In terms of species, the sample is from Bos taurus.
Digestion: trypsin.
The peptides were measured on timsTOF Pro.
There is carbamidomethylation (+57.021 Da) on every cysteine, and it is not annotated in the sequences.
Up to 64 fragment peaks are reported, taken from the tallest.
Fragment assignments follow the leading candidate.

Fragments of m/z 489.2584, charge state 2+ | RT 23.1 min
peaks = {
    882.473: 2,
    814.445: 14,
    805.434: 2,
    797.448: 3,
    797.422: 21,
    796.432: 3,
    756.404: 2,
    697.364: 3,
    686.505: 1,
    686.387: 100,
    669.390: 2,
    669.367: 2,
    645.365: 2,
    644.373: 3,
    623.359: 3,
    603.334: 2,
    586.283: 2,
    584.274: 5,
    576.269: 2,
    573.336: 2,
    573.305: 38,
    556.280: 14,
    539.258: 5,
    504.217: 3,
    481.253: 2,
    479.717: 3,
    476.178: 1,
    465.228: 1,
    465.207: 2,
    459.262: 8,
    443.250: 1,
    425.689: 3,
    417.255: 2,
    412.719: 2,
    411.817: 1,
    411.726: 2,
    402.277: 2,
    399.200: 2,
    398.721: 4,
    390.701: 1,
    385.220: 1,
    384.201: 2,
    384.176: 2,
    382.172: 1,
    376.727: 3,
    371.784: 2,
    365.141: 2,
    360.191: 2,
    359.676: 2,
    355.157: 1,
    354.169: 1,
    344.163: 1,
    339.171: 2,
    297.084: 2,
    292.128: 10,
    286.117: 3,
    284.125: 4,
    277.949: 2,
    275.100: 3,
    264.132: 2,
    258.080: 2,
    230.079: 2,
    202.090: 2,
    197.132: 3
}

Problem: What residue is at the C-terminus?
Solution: That is arginine (R).

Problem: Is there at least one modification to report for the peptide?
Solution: Modifications to report: none.

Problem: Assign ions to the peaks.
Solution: 459.262 = y4, 573.305 = y5, 686.387 = y6, 814.445 = y7, 292.128 = b2, 576.269 = b5, 556.280 = y5-NH3, 669.367 = y6-NH3, 797.422 = y7-NH3, 275.100 = b2-NH3, 264.132 = a2

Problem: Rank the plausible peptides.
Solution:
  YQLNGNIR | 0.99